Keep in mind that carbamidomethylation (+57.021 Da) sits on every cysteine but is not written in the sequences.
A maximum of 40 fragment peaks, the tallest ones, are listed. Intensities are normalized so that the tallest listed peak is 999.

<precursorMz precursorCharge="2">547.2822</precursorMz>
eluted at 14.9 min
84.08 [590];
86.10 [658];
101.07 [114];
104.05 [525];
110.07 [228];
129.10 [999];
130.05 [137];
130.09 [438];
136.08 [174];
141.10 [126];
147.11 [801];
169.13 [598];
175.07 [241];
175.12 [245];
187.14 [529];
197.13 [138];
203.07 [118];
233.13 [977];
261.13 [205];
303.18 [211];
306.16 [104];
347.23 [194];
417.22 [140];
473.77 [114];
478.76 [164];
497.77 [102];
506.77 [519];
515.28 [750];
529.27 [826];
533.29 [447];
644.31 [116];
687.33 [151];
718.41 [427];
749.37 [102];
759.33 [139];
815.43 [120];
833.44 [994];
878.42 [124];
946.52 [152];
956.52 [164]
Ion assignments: y1 +K (147.11) | y3 +SL (347.23) | y5 +GE (533.29) | y7 +GK (718.41) | y8 +D (833.44) | y8^2 (417.22) | y9 +L (946.52) | y9^2 (473.77) | b2 +M[+15.9949]L (261.13) | y1-18 (129.10) | y1-17 (130.09) | y5-18 (515.28) | y8-18 (815.43) | b2-64 (197.13) | a2 (233.13) | imm. K-17 (84.08) | imm. L/I (86.10) | imm. M (104.05)
Best candidate: M[+15.9949]LDGKGESLK
P(correct): 99%
Next best: nothing close
Mass error: +1.2 ppm; Protein match: calcium/calmodulin-dependent protein kinase (FUG_LOCUS477335, A0A4E9EI19); Protein's organism: Gibberella zeae; Precursor neutral mass: 1092.550 Da; Order taken from the database: G4-K5, G6-E7, S8-L9

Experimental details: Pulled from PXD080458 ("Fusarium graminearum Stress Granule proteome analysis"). Derived from Fusarium graminearum. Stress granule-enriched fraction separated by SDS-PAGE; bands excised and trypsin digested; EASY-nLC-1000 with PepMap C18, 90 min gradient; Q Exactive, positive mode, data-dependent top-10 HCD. The digestion used trypsin. The instrument in this experiment was Q Exactive.